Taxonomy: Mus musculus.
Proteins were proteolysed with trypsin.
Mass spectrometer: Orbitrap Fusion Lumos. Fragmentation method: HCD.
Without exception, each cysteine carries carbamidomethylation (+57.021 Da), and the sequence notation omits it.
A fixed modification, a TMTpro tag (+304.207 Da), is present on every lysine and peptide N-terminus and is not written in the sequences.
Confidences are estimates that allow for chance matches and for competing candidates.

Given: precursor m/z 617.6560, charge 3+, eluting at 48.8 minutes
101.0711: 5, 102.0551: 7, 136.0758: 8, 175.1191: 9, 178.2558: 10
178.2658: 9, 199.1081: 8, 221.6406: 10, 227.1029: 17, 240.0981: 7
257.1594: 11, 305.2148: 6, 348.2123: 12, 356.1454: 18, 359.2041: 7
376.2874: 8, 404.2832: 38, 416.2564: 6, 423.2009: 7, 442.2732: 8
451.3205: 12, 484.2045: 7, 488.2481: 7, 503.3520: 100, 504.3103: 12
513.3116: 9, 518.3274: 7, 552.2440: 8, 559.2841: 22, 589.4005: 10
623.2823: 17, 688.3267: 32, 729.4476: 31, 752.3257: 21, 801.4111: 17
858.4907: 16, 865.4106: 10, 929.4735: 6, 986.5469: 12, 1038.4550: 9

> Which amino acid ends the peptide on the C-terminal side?
The residue is arginine (R).

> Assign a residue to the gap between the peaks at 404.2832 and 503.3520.
Observed 99.0688, residue mass 99.0684, matched to valine (V).

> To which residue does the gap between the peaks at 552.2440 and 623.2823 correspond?
Taking the difference yields 71.0383, in agreement with alanine (A), residue mass 71.0371.

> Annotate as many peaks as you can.
y1 175.1191
y3 423.2009
y4 552.2440
y5 623.2823
y6 752.3257
y7 865.4106
b1 404.2832
b2 503.3520
b4 729.4476
b5 858.4907
b6 986.5469
y3-CH4SO 359.2041
y4-CH4SO 488.2481
y5-CH4SO 559.2841
y6-CH4SO 688.3267
y7-CH4SO 801.4111
y8-CH4SO 929.4735
a1 376.2874
internal-PE-CO 199.1081
internal-PE 227.1029
internal-PEE 356.1454
internal-PEEQ 484.2045
imm. Q 101.0711
imm. E 102.0551
whole tag 305.2148

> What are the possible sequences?
VVPEEQLEAETM(ox)R (near certain)

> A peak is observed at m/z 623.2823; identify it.
The ion observed at m/z 623.2823 is y5. It represents the last 5 residues (AETMR), charge 1+.